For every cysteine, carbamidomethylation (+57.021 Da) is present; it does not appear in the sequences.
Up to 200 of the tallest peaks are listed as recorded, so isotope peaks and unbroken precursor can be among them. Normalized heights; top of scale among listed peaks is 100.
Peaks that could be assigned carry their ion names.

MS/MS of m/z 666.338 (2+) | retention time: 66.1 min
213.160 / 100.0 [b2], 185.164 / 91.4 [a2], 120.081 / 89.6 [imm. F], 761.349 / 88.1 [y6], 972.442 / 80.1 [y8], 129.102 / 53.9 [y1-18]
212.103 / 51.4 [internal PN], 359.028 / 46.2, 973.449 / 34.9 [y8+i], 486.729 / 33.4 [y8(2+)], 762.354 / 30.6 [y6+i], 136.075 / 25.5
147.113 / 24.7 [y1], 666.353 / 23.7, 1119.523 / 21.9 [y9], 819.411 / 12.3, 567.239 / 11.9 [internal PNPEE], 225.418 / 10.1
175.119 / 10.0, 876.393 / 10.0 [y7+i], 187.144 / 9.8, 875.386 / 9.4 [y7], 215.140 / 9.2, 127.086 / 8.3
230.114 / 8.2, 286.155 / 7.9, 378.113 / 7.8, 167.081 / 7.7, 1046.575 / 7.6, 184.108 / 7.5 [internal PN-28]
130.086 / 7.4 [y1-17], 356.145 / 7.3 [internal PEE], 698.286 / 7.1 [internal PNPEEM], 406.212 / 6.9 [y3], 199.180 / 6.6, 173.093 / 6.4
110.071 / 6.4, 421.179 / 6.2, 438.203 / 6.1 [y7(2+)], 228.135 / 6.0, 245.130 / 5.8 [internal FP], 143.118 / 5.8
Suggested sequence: VLFPNPEEMQK [99%]
Modifications: none; Calculated monoisotopic mass: 1330.6591 Da; Intensity explained: 77%; Cleavages seen: 6 of 10; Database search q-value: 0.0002; Protein: Probable glucan 1,3-alpha-glucosidase (gluII, A0A3Q7G3K3); Residues: 415-425; Taxon: Solanum lycopersicum; Observed mass: 1330.661 Da; Order not fixed by the main ion series: V1-L2, P6-E8, M9-Q10

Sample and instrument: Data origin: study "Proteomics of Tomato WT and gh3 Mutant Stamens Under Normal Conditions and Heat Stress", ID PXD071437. The sample comes from Solanum lycopersicum. Sample details: strain: Micro-Tom; material: stamens from 10 mm floral buds. Peptides were generated by digestion with trypsin. Tandem mass spectra were obtained on Q Exactive.